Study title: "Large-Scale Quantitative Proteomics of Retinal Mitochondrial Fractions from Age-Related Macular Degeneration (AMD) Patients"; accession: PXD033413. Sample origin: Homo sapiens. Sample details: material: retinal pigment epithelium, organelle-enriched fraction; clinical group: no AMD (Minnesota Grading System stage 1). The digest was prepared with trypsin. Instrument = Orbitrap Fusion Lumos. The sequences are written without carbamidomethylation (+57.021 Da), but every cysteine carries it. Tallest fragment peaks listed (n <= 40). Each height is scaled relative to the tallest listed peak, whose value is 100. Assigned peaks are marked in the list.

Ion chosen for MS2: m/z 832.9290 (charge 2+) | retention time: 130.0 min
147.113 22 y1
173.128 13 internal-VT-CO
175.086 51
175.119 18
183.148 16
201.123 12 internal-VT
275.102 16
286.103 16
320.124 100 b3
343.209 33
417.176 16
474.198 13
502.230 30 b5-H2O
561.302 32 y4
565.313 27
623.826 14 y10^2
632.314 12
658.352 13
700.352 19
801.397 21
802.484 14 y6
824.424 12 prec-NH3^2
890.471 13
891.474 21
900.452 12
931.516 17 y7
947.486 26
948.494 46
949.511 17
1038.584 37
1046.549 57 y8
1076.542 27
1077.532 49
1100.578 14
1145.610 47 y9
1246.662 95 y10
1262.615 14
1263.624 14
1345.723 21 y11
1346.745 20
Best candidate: DGFVTVDELKDWIK, probability 0.99
Elemental formula: C77H117N17O24 | Theoretical neutral mass: 1663.8457 Da | Error: -1.4 ppm | Explained intensity: 46% | Backbone bonds with an ion: 8 of 13 | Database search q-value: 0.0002 | Protein match: Calumenin (CALU, O43852) | Residues: 85-98 | Protein's organism: Homo sapiens | Observed mass: 1663.843 Da | Residues whose order the peaks leave open: D1-F3, L9-K10, D11-I13